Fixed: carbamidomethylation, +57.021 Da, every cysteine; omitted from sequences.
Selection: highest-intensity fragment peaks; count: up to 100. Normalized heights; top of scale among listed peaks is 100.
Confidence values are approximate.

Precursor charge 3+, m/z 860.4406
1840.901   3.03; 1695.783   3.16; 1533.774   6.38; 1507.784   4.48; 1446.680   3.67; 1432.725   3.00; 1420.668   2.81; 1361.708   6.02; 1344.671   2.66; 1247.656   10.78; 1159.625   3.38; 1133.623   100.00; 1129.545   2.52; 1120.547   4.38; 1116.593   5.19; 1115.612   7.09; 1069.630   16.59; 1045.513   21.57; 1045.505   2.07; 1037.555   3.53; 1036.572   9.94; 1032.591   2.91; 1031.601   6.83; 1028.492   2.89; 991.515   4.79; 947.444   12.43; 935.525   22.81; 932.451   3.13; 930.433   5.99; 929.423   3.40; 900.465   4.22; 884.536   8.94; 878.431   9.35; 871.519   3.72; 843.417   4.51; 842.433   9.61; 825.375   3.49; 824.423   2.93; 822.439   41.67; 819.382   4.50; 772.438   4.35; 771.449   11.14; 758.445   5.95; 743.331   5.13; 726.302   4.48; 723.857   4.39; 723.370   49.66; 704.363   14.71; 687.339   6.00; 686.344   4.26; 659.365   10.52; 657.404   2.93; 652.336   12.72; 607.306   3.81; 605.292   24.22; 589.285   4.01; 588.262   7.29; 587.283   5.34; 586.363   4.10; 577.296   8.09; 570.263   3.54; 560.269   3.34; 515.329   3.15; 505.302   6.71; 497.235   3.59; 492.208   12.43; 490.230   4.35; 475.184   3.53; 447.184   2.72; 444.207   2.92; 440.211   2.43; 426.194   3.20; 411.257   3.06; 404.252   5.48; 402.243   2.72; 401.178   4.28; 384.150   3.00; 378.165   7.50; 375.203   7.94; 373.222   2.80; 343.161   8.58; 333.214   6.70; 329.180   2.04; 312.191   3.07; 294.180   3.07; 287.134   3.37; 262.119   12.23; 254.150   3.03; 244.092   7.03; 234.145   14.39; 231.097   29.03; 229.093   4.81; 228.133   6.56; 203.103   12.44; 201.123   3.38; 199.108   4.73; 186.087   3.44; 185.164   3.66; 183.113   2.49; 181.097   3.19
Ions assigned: y2+ +SK (234.145) | y3+ +V (333.214) | y4+ +A (404.252) | y5+ +T (505.302) | y6+ +M(ox) (652.336) | y7+ +A (723.370) | y8+ +V (822.439) | y9+ +L (935.525) | y10+ +T (1036.572) | y11+ +P (1133.623) | y12+ +N (1247.656) | y13+ +N (1361.708) | y14+ +A (1432.725) | y15+ +T (1533.774) | b2+ +TE (231.097) | b3+ +F (378.165) | b4+ +N (492.208) | b5+ +L (605.292) | b6+ +V (704.363) | b7+ +D (819.382) | b9+ +GA (947.444) | b14+ (1446.680) | y8-CH4SO+ (758.445) | y9-CH4SO+ (871.519) | y11-CH4SO+ (1069.630) | y11-H2O+ (1115.612) | y11-NH3+ (1116.593) | y13-NH3+ (1344.671) | b4-NH3+ (475.184) | b5-H2O+ (587.283) | b5-NH3+ (588.262) | b6-H2O+ (686.344) | b6-NH3+ (687.339) | b9-H2O+ (929.423) | b9-NH3+ (930.433) | b10-H2O+ (1028.492) | b11-H2O+ (1129.545) | a2+ (203.103) | a5+ (577.296) | int PT-H2O (181.097) | int VT-H2O (183.113) | int AN (186.087) | int PT (199.108) | int VT (201.123) | int NL (228.133) | int NN (229.093) | int DGA (244.092) | int FN (262.119) | int TAN (287.134) | int PTL-H2O (294.180) | int PTL (312.191) | int GAVT (329.180) | int VDGA (343.161) | int FNL (375.203) | int TANN (401.178) | int PTLV (411.257)
First choice: TEFNLVDGAVTANNPTLVAM(ox)TAVSK
Confidence: 0.99
Chemical formula: C111H183N29O39S
Calculated monoisotopic mass: 2578.2949 Da
Precursor mass error: +2.0 ppm
Measured neutral mass: 2578.300 Da
Residues the ladder does not order: T1-E2, G8-A9, S24-K25

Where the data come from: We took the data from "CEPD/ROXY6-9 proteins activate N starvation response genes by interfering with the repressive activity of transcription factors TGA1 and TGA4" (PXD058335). The material is from Arabidopsis thaliana. Experimental condition: strain: Col-0; material: root; treatment: biotin 150 µM, 1 h; extract: streptavidin pull-down of biotinylated proteins. Protein digestion was performed with trypsin. The mass spectrometer used for acquisition was Q Exactive HF. The peak lists were processed by MaxQuant, which moves fragments of known charge to their 1+ m/z.